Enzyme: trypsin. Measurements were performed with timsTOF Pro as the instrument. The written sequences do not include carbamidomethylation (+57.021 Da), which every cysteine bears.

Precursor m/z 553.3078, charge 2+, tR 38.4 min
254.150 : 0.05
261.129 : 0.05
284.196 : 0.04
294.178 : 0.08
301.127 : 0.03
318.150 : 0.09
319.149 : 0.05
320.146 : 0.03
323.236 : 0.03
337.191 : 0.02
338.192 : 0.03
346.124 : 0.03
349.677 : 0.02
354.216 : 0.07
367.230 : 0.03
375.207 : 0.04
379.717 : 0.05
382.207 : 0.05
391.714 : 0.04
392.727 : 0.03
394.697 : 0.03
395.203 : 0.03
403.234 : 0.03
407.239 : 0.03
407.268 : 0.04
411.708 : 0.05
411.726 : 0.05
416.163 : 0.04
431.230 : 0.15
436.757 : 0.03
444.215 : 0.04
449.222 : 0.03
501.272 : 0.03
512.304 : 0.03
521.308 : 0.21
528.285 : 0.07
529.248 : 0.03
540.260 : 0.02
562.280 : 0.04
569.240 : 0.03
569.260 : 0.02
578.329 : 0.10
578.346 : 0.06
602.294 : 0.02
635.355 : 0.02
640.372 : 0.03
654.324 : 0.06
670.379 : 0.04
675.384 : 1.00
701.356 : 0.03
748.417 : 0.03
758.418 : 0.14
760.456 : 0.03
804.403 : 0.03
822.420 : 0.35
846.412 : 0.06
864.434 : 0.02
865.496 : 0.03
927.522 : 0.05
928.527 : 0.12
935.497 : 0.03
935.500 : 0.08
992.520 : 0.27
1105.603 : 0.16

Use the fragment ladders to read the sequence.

Since the precursor at m/z 553.3078 has charge 2+, its neutral mass is 1104.601 Da.

For the y series, read from the C-terminus and start from water plus a proton (19.018):
y2 294.178: +275.160 = a gap that could be F + K
y3 407.268: +113.090 = L/I
y4 521.308: +114.040 = N
y5 578.329: +57.021 = G
y6 675.384: +97.055 = P
y7 822.420: +147.036 = M(+15.99)
y8 935.500: +113.080 = L/I
y9 992.520: +57.020 = G
Delta mass, final y ion to intact peptide (MH+): 113.09 = L/I

b-ion series, N-terminus onward, starting at 1.007 (a proton):
b? 284.196: +283.189 = a stretch of undetermined residues
b? 431.230: +147.034 = M(+15.99)
b? 528.285: +97.055 = P

That gives LGLM(+15.99)PGNL[gap 275.160]; these steps do not settle the rest. I and L are not distinguished.

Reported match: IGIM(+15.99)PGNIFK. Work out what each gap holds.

275.160 Da is FK, whose residues add up to 275.163.
Whole peptide: calculated 1104.600 Da, measured 1104.601.

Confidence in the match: near certain
Assigned peaks: 294.178 y2, 407.268 y3, 521.308 y4, 578.329 y5, 675.384 y6, 338.192 y6²⁺, 822.420 y7, 411.708 y7²⁺, 935.500 y8, 992.520 y9, 284.196 b3, 431.230 b4, 528.285 b5, 758.418 y7-CH4SO, 928.527 y9-CH4SO, 403.234 a4, 1105.603 precursor, 318.150 internal-GIM(+15.99), 382.207 internal-PGNI